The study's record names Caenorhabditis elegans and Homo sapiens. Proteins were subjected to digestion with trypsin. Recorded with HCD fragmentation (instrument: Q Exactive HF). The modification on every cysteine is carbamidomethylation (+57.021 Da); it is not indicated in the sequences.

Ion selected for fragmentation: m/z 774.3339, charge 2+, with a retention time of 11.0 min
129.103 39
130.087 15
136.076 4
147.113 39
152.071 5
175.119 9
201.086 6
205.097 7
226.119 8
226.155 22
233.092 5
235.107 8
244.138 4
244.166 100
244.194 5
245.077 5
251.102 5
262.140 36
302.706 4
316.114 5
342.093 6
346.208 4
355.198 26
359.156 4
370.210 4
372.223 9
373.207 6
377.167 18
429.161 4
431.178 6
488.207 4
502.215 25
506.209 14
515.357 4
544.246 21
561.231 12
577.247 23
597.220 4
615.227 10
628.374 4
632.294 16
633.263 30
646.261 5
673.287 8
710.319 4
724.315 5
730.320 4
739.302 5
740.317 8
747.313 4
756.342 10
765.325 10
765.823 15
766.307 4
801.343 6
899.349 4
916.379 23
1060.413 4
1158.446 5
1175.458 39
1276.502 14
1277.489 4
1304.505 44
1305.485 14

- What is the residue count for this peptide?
  The peptide is 15 residues long.

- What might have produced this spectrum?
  {"RSANDEGADGSDEPK": "99%"}

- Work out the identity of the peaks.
  - y1-18, 129.10
- y1-17, 130.09
- y1, 147.11
- y2-18, 226.16
- b2, 244.14
- y2, 244.17
- internal DE, 245.08
- y3-18, 355.20
- y3, 373.21
- internal SDEP, 429.16
- b5, 544.25
- y6, 632.29
- b6, 673.29
- b7, 730.32
- y7, 747.31
- prec-18^2+, 765.33
- prec-17^2+, 765.82
- b8, 801.34
- b9-17, 899.35
- b9, 916.38
- b11, 1060.41
- b12-17, 1158.45
- b12, 1175.46
- a13, 1276.50
- b13, 1304.51

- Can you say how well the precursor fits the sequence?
  m/z calculated: 774.3321. Resulting error: +2.4 ppm.

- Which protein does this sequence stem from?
  Lupus La protein (ssb-1, O01806, Caenorhabditis elegans), residues 364 to 378.

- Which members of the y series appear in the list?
  y1, y2, y3, y6 and y7.

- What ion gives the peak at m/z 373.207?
  m/z 373.207, ion y3, the last 3 residues (EPK), charge 1+.